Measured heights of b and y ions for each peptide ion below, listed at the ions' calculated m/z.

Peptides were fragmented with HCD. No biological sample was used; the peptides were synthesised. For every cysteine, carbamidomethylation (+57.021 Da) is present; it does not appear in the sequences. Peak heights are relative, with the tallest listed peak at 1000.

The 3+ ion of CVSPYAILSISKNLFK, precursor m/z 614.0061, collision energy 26
"147.113","26" <y1>
"260.106","178" <b2>
"261.158","5" <y4++>
"294.181","25" <y2>
"347.138","75" <b3>
"468.779","23" <y8++>
"521.308","16" <y4>
"525.321","27" <y9++>
"581.863","15" <y10++>
"617.382","22" <y11++>
"649.403","11" <y5>
"678.292","41" <b6>
"698.914","26" <y12++>
"736.435","58" <y6>
"747.440","281" <y13++>
"773.919","7" <b14++>
"790.956","1000" <y14++>
"840.490","59" <y15++>
"849.519","30" <y7>
"936.551","106" <y8>
"1049.635","61" <y9>
"1162.719","18" <y10>
"1233.757","5" <y11>

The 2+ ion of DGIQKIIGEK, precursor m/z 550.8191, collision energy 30
"147.113","466" <y1>
"173.056","45" <b2>
"276.155","62" <y2>
"286.140","194" <b3>
"333.177","382" <y3>
"408.253","120" <y7++>
"413.245","35" <b8++>
"414.198","102" <b4>
"446.261","207" <y4>
"464.795","124" <y8++>
"493.306","1000" <y9++>
"559.345","194" <y5>
"655.377","129" <b6>
"687.440","268" <y6>
"768.461","93" <b7>
"815.499","317" <y7>
"954.525","81" <b9>

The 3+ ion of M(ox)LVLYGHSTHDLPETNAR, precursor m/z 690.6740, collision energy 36
"175.119","116" <y1>
"246.156","43" <y2>
"261.127","568" <b2>
"344.175","66" <y6++>
"360.195","655" <b3>
"360.199","655" <y3>
"461.247","218" <y4>
"473.279","25" <b4>
"526.760","57" <y9++>
"577.283","23" <y10++>
"590.289","100" <y5>
"620.799","71" <y11++>
"635.798","26" <b11++>
"687.342","1000" <y6>
"689.329","166" <y12++>
"717.840","220" <y13++>
"799.371","221" <y14++>
"800.426","591" <y7>
"855.911","193" <b15++>
"855.913","193" <y15++>
"905.448","154" <y16++>
"915.453","345" <y8>
"917.455","18" <b8>
"961.990","16" <y17++>
"1052.512","241" <y9>
"1153.560","187" <y10>
"1155.562","20" <b10>
"1240.592","231" <y11>
"1270.589","6" <b11>
"1377.651","16" <y12>
"1434.672","31" <y13>
"1597.735","14" <y14>

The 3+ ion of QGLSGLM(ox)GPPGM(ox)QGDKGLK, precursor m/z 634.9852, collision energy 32
"147.113","225" <y1>
"159.113","37" <y3++>
"186.087","255" <b2>
"223.160","22" <y4++>
"260.197","47" <y2>
"299.171","291" <b3>
"317.218","199" <y3>
"373.214","24" <y7++>
"386.203","49" <b4>
"445.313","298" <y4>
"446.731","45" <y8++>
"475.242","41" <y9++>
"523.769","186" <y10++>
"556.309","62" <b6>
"560.340","25" <y5>
"572.295","893" <y11++>
"600.806","1000" <y12++>
"617.362","179" <y6>
"674.323","631" <y13++>
"730.865","130" <y14++>
"745.420","125" <y7>
"759.376","381" <y15++>
"760.366","152" <b8>
"802.892","382" <y16++>
"859.434","78" <y17++>
"887.945","91" <y18++>
"892.456","64" <y8>
"949.477","131" <y9>
"1046.530","426" <y10>
"1143.583","105" <y11>
"1200.604","140" <y12>

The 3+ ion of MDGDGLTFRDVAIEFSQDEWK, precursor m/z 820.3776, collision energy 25
"147.113","212" <y1>
"247.075","459" <b2>
"333.192","218" <y2>
"419.123","121" <b4>
"470.214","151" <y7++>
"554.740","183" <b10++>
"591.277","135" <y9++>
"604.274","150" <b11++>
"639.793","446" <b12++>
"705.320","197" <y5>
"760.856","412" <b14++>
"792.352","893" <y6>
"885.428","303" <y14++>
"935.952","465" <y15++>
"939.421","1000" <y7>
"992.494","272" <y16++>
"1021.005","446" <y17++>
"1068.463","902" <y8>
"1078.518","188" <y18++>
"1107.029","741" <y19++>
"1164.543","673" <y20++>
"1181.547","405" <y9>
"1252.584","208" <y10>
"1278.578","452" <b12>
"1391.662","161" <b13>

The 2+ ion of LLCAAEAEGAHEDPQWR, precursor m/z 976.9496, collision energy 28
"175.119","61" <y1>
"227.175","17" <b2>
"361.198","24" <y2>
"387.206","110" <b3>
"458.243","41" <b4>
"529.280","57" <b5>
"586.310","1000" <y4>
"648.292","46" <y11++>
"658.323","57" <b6>
"701.337","124" <y5>
"729.360","57" <b7>
"748.332","49" <y13++>
"783.850","63" <y14++>
"830.379","111" <y6>
"858.403","60" <b8>
"863.866","299" <y15++>
"915.424","25" <b9>
"920.408","57" <y16++>
"967.438","256" <y7>
"986.461","63" <b10>
"1038.475","62" <y8>
"1095.497","283" <y9>
"1123.520","58" <b11>
"1224.539","166" <y10>
"1252.563","77" <b12>
"1295.576","148" <y11>
"1367.590","481" <b13>
"1424.619","89" <y12>
"1495.656","64" <y13>
"1566.693","24" <y14>

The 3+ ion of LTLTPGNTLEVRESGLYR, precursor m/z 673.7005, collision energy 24
"175.119","2" <y1>
"215.139","171" <b2>
"328.223","14" <b3>
"429.271","116" <b4>
"490.270","12" <y8++>
"526.324","2" <b5>
"554.791","2" <y9++>
"595.320","3" <y5>
"661.857","6" <y11++>
"718.878","6" <y12++>
"747.389","38" <y13++>
"795.915","1000" <y14++>
"846.439","263" <y15++>
"902.981","284" <y16++>
"953.505","59" <y17++>

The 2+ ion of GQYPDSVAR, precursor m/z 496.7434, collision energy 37
"175.119","130" <y1>
"186.087","702" <b2>
"246.156","32" <y2>
"322.672","234" <y6++>
"345.224","22" <y3>
"349.151","37" <b3>
"404.203","19" <y7++>
"432.257","519" <y4>
"547.283","223" <y5>
"644.336","1000" <y6>
"807.400","320" <y7>

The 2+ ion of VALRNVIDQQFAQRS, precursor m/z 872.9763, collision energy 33
"106.050","6" <y1>
"171.113","76" <b2>
"262.151","35" <y2>
"284.197","28" <b3>
"390.210","31" <y3>
"440.298","95" <b4>
"461.247","55" <y4>
"505.293","13" <b9++>
"554.341","45" <b5>
"569.322","48" <b10++>
"608.315","48" <y5>
"642.857","13" <b11++>
"653.409","51" <b6>
"731.381","23" <y12++>
"736.374","42" <y6>
"766.493","105" <b7>
"787.924","27" <y13++>
"820.455","164" <b14++>
"823.442","10" <y14++>
"864.432","1000" <y7>
"881.520","888" <b8>
"979.459","123" <y8>
"1009.579","71" <b9>
"1092.543","152" <y9>
"1137.637","79" <b10>
"1191.612","62" <y10>
"1284.706","58" <b11>
"1305.655","120" <y11>
"1355.743","62" <b12>
"1483.802","28" <b13>

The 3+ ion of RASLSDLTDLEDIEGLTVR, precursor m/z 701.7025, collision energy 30
"175.119","129" <y1>
"228.146","7" <b2>
"274.187","100" <y2>
"315.178","15" <b3>
"372.206","101" <b7++>
"375.235","298" <y3>
"394.237","13" <y7++>
"422.730","116" <b8++>
"428.262","65" <b4>
"480.243","118" <b9++>
"488.319","115" <y4>
"515.294","65" <b5>
"536.785","125" <b10++>
"545.341","862" <y5>
"601.307","68" <b11++>
"630.321","478" <b6>
"630.328","478" <y11++>
"658.820","77" <b12++>
"674.383","936" <y6>
"743.405","322" <b7>
"787.467","285" <y7>
"844.452","210" <b8>
"902.494","665" <y8>
"915.460","13" <b17++>
"959.479","1000" <b9>
"1031.537","473" <y9>
"1072.563","211" <b10>
"1144.621","80" <y10>
"1201.606","97" <b11>
"1259.648","67" <y11>
"1316.633","371" <b12>
"1360.695","14" <y12>
"1429.717","12" <b13>
"1615.781","11" <b15>

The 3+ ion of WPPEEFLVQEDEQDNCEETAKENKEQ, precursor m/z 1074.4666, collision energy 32
"147.076","329" <y1>
"276.119","76" <y2>
"284.139","1000" <b2>
"324.153","371" <y5++>
"381.192","68" <b3>
"404.214","585" <y3>
"474.243","168" <y8++>
"510.235","133" <b4>
"518.257","723" <y4>
"538.765","171" <y9++>
"603.286","72" <y10++>
"639.277","166" <b5>
"647.299","535" <y5>
"683.301","193" <y11++>
"740.323","371" <y12++>
"775.394","973" <y6>
"786.346","215" <b6>
"797.836","166" <y13++>
"846.432","696" <y7>
"861.865","82" <y14++>
"899.430","277" <b7>
"926.387","138" <y15++>
"947.479","785" <y8>
"983.900","63" <y16++>
"998.498","361" <b8>
"1048.422","237" <y17++>
"1076.522","396" <y9>
"1112.451","303" <y18++>
"1126.557","63" <b9>
"1161.985","307" <y19++>
"1205.564","394" <y10>
"1218.527","274" <y20++>
"1255.599","71" <b10>
"1292.061","295" <y21++>
"1356.583","190" <y22++>
"1365.595","230" <y11>
"1469.630","564" <y24++>
"1479.638","358" <y12>
"1518.157","190" <y25++>
"1594.665","81" <y13>

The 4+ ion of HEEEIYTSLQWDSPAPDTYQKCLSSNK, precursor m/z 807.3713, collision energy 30
"147.113","122" <y1>
"261.156","54" <y2>
"267.109","115" <b2>
"348.188","57" <y3>
"396.151","30" <b3>
"401.174","130" <b6++>
"435.220","137" <y4>
"451.698","47" <b7++>
"525.194","205" <b4>
"548.304","44" <y5>
"604.281","347" <y16+++>
"638.278","808" <b5>
"708.334","174" <y6>
"708.825","57" <b11++>
"720.843","882" <y12++>
"756.362","174" <y13++>
"801.341","444" <b6>
"804.888","1000" <y14++>
"836.429","114" <y7>
"840.384","51" <b21+++>
"848.404","671" <y15++>
"902.389","187" <b7>
"905.917","578" <y16++>
"964.488","58" <y8>
"989.421","390" <b8>
"998.957","572" <y17++>
"1062.986","134" <y18++>
"1102.505","188" <b9>
"1119.528","118" <y19++>
"1127.551","124" <y9>
"1228.599","63" <y10>
"1230.564","322" <b10>
"1440.679","215" <y12>

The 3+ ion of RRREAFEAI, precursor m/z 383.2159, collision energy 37
"132.102","1000" <y1>
"157.108","75" <b2++>
"203.139","133" <y2>
"235.159","587" <b3++>
"299.680","122" <b4++>
"335.199","349" <b5++>
"408.733","434" <b6++>
"473.254","980" <b7++>
"508.773","46" <b8++>
"669.390","32" <b5>
"816.459","30" <b6>

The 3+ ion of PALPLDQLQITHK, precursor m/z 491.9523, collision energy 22
"147.113","50" <y1>
"169.097","326" <b2>
"249.655","11" <y4++>
"282.181","278" <b3>
"284.172","45" <y2>
"313.685","56" <y5++>
"370.227","82" <y6++>
"379.234","58" <b4>
"385.219","107" <y3>
"434.256","94" <y7++>
"498.303","185" <y4>
"548.311","24" <y9++>
"596.838","1000" <y10++>
"607.345","140" <b6>
"626.362","317" <y5>
"653.380","518" <y11++>
"664.372","43" <b12++>
"688.898","225" <y12++>
"735.404","241" <b7>
"739.446","138" <y6>
"848.488","38" <b8>
"867.505","24" <y7>
"976.546","29" <b9>
"982.532","26" <y8>
"1190.678","5" <b11>
"1192.668","7" <y10>